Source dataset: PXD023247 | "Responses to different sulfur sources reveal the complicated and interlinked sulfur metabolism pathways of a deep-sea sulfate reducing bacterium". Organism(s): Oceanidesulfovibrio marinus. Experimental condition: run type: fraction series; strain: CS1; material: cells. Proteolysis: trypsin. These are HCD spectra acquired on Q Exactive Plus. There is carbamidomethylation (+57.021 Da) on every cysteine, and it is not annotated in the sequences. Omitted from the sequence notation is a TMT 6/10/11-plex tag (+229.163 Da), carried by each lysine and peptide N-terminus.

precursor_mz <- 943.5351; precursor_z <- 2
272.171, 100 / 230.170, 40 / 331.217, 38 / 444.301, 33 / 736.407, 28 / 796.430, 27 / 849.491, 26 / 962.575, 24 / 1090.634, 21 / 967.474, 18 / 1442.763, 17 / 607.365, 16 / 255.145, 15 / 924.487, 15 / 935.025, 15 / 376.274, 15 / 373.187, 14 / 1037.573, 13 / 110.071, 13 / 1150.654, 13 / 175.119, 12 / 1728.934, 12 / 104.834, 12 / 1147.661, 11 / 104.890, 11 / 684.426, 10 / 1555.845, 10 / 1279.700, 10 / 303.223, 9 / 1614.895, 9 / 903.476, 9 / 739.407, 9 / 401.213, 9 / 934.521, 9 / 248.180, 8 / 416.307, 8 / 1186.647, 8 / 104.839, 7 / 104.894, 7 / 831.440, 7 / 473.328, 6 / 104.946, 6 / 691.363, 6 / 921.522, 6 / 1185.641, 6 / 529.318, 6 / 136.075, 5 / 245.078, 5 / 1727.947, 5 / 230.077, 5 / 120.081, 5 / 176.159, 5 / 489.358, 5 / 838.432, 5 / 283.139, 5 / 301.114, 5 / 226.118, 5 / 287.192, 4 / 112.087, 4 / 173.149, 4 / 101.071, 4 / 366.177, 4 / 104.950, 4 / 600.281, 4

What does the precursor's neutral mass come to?
Evaluating 2 × (m/z − 1.00728) gives 1885.056 Da.

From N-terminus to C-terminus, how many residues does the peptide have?
Its length is 14 residues.

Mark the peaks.
101.071: imm. Q
112.087: imm. R-NH3
136.075: imm. Y
175.119: y1
226.118: int PQ
230.170: intact tag
255.145: y2-NH3
272.171: y2
283.139: int QGP
303.223: a1
331.217: b1
401.213: y3
416.307: a2
444.301: b2
607.365: b3
736.407: b4
739.407: y6
796.430: y7
849.491: b5
924.487: y8
934.521: prec-H2O 2+
935.025: prec-NH3 2+
962.575: b6
1037.573: y9
1090.634: b7
1147.661: b8
1150.654: y10
1279.700: y11
1442.763: y12
1555.845: y13
1614.895: b12

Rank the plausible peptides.
TIYELLQGPQIEPR [near certain]

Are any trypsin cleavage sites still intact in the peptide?
Missed cleavages: none.

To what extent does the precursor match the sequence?
+2.4 ppm, based on a calculated m/z of 943.5329.

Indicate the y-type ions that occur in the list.
y1, y2, y3, y6, y7, y8, y9, y10, y11, y12 and y13.

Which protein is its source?
Hydantoinase/oxoprolinase family protein (DQK91_07340, A0A6P1ZMB1), residues 402 to 415.